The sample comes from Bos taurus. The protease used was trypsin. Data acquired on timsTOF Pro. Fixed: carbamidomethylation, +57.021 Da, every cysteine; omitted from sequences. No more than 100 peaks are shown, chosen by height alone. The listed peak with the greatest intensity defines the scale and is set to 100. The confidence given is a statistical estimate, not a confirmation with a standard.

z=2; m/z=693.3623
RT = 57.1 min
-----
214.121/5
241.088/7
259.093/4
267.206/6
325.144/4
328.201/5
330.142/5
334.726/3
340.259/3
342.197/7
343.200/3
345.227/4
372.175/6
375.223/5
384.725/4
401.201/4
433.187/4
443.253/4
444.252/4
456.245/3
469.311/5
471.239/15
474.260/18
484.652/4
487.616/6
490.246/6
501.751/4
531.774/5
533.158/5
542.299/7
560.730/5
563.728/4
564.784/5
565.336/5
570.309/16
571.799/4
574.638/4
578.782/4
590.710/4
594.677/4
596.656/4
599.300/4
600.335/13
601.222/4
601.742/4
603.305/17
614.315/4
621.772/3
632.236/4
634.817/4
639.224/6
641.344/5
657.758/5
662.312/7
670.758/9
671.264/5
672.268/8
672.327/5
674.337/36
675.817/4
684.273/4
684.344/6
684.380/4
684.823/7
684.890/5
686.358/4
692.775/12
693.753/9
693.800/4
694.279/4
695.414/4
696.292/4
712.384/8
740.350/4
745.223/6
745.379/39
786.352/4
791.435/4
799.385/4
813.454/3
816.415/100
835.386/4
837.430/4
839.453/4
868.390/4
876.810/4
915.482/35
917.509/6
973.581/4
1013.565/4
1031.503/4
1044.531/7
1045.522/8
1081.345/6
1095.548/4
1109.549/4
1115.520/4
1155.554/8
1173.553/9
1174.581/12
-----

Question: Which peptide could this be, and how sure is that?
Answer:
  VLEEVAAAEEGLR - confident, 99%

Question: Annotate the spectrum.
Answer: 345.227 [y3], 474.260 [y4], 603.305 [y5], 674.337 [y6], 745.379 [y7], 816.415 [y8], 915.482 [y9], 1044.531 [y10], 1173.553 [y11], 342.197 [b3], 471.239 [b4], 570.309 [b5], 641.344 [b6], 712.384 [b7], 328.201 [y3-NH3], 456.245 [y4-H2O], 799.385 [y8-NH3], 1155.554 [y11-H2O], 578.782 [y11-NH3^2], 634.817 [y12-H2O^2], 684.344 [precursor-H2O^2], 259.093 [internal EE], 372.175 [internal LEE], 343.200 [b3 13C]